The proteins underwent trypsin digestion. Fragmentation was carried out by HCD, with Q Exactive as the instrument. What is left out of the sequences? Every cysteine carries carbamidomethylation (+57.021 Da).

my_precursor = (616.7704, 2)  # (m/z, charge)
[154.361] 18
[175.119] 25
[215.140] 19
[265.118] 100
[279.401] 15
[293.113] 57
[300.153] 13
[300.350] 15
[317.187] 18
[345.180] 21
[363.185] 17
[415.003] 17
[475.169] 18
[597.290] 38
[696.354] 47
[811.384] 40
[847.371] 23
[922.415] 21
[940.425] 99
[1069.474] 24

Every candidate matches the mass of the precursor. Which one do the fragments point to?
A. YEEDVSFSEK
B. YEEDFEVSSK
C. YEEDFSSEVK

A, YEEDVSFSEK. b and y ions matched in the spectrum: 7 for A, 5 for B and 5 for C.

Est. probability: 0.99
Annotated peaks:
y3	363.185
y5	597.290
y6	696.354
y7	811.384
y8	940.425
y9	1069.474
b2	293.113
y3-H2O	345.180
y8-H2O	922.415
a2	265.118